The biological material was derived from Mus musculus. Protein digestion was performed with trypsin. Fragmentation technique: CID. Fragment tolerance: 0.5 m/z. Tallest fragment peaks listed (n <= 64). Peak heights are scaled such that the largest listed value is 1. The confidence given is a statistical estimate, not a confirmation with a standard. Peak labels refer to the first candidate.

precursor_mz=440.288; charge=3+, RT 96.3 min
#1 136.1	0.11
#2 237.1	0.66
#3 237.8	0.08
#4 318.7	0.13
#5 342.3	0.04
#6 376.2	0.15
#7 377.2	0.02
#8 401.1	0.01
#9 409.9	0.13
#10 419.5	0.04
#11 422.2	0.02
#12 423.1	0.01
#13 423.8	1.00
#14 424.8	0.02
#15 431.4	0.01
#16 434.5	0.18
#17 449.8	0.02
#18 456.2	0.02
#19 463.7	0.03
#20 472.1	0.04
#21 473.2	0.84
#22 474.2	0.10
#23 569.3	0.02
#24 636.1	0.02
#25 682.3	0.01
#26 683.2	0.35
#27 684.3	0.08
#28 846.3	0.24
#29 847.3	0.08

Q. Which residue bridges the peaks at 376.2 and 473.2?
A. A residue mass of 97.1, that of proline (P), matches the observed gap of 97.0.

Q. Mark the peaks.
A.
ion	m/z
y1	376.2
y2	473.2
y2²⁺	237.1
y3²⁺	318.7
b2	456.2
b3	569.3
b4	683.2
b4²⁺	342.3
b5²⁺	423.8
b6²⁺	472.1
b5 or y5-NH3	846.3
precursor-H2O³⁺	434.5
imm. Y	136.1
y1 M+1	377.2
y2 M+1	474.2
b4 M+1	684.3

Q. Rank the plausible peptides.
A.
  [TMT6plex]-LILNYPK[TMT6plex]: confident

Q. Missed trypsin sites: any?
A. Missed sites: 0.

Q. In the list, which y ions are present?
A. y1, y2 and y3.